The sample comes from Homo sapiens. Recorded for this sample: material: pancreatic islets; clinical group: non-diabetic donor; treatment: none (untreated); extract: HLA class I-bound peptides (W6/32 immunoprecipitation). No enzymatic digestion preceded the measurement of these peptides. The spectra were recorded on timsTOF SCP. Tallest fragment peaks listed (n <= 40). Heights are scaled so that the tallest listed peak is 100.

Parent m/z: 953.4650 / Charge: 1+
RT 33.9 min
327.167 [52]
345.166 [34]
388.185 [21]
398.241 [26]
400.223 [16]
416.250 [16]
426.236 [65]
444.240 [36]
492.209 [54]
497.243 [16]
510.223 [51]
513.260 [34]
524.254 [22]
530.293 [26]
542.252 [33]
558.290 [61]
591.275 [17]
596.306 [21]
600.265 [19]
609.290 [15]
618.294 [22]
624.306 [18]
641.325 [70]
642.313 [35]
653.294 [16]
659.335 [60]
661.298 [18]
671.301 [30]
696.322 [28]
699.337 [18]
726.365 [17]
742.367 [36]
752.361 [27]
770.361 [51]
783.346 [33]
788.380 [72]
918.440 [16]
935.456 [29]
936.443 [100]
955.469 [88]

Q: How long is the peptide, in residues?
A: It contains 9 residues.

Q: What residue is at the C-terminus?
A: F (phenylalanine).

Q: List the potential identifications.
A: VASSVNTEF
Conf.: secure

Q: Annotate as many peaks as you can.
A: 936.44 is prec-NH3 | 788.38 is b(8) | 641.33 is b(7)-H2O | 426.24 is b(5)-H2O | 558.29 is b(6) | 659.34 is b(7) | 492.21 is y(4)-H2O | 327.17 is b(4)-H2O | 510.22 is y(4) | 770.36 is b(8)-H2O | 444.24 is b(5) | 642.31 is b(7)-NH3 | 783.35 is y(7) | 935.46 is prec-H2O | 696.32 is y(6) | 530.29 is a(6) | 388.19 is int(SSVN) | 591.28 is y(5)-H2O | 416.25 is a(5) | 609.29 is y(5)

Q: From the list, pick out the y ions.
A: y4, y5, y6 and y7.

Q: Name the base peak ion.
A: m/z 936.443: prec-NH3, the whole peptide after loss of ammonia.